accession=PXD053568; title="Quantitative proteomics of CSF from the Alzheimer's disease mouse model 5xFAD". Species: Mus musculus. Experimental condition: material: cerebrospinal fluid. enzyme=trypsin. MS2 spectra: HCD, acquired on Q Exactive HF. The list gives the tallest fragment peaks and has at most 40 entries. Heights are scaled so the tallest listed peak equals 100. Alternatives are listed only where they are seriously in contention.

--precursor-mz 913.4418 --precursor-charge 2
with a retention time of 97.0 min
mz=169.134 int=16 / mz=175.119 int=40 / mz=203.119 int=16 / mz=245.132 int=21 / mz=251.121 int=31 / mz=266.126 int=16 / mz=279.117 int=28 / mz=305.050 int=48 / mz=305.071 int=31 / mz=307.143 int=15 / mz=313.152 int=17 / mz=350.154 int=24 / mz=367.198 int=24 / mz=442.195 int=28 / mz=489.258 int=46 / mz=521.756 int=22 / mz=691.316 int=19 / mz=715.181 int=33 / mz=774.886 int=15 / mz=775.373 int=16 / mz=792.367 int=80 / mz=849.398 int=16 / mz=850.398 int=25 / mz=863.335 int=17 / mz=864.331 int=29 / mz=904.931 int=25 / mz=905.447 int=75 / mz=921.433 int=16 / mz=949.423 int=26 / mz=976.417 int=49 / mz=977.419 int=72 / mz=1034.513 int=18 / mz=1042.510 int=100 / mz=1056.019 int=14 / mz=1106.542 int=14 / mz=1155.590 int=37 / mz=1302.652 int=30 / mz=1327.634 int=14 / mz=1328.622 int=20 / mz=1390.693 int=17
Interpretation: FMASSFLHLTSDQWR
Match probability: 99%
Modifications: none
Error: +4.0 ppm
Backbone bonds with an ion: 10 of 14
From protein: Ig lambda-2 chain C region (Iglc2, P01844)
Protein positions: 64-78
Precursor neutral mass: 1824.869 Da
Order not shown by the fragments: F1-M2, S11-D12, Q13-W14
Assigned peaks:
y1 175.119
y3 489.258
y5 691.316
y6 792.367
y7 905.447
y8 1042.510
y8++ 521.756
y9 1155.590
y10 1302.652
b2 279.117
b3 350.154
b8 921.433
b9 1034.513
a2 251.121
precursor-NH3++ 904.931